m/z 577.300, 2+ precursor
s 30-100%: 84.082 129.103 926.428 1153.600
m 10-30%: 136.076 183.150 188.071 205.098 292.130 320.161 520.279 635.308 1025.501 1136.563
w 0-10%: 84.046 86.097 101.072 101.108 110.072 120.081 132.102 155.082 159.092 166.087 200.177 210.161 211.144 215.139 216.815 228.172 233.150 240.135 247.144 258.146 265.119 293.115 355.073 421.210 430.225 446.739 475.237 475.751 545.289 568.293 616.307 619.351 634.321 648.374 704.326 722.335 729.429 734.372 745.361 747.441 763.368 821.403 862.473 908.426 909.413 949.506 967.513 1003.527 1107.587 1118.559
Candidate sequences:
  KVYEKVDSW | 99%
Cleavages seen: 8 of 8 | From protein: Protein prune homolog 2 (PRUNE2, Q8WUY3) | Organism: Homo sapiens
Peak assignments:
84.046 → immonium E-H2O
84.082 → immonium K-NH3
101.108 → a1
136.076 → immonium Y
159.092 → immonium W
200.177 → a2
205.098 → y1
210.161 → b2-H2O
211.144 → b2-NH3
228.172 → b2
292.130 → y2
421.210 → internal-YEK
520.279 → b4
568.293 → parent-H2O++
616.307 → y5-H2O
634.321 → y5
648.374 → b5
729.429 → b6-H2O
745.361 → y6-H2O
747.441 → b6
763.368 → y6
862.473 → b7
908.426 → y7-H2O
926.428 → y7
949.506 → b8
1025.501 → y8
1153.600 → parent

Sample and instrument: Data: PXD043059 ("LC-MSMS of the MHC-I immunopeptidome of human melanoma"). Organism of origin: Homo sapiens. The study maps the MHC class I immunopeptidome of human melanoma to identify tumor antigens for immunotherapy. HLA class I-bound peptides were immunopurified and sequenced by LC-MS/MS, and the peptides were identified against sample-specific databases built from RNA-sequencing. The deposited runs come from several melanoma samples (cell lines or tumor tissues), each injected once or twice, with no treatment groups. Sample details: extract: MHC class I immunoprecipitated peptides. The analysis was done without digesting the sample with a protease. Analysis was carried out on orbitrap.